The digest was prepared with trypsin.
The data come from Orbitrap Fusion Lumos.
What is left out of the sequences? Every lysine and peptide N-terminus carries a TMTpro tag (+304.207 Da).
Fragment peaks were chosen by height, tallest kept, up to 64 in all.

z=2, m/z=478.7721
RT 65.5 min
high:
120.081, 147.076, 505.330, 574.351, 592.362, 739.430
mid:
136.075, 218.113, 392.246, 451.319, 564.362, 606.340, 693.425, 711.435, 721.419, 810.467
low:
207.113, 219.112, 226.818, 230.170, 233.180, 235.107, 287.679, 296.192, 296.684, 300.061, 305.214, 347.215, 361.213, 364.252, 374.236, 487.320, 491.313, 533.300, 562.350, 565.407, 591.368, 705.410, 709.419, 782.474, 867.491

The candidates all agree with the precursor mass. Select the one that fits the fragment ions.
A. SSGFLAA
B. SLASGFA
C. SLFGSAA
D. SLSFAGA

Option D: SLSFAGA. Matched b and y ions: 2 for A, 3 for B, 4 for C and 8 for D.

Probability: 0.99
Matched peaks: imm. F = 120.081, y2 = 147.076, SF-CO internal = 207.113, y3 = 218.113, FA internal = 219.112, SF internal = 235.107, intact tag = 305.214, a1 = 364.252, b1 = 392.246, b2-H2O = 487.320, b2 = 505.330, a3 = 564.362, b3-H2O = 574.351, b3 = 592.362, a4 = 711.435, b4-H2O = 721.419, b4 = 739.430, a5 = 782.474, b5 = 810.467, b6 = 867.491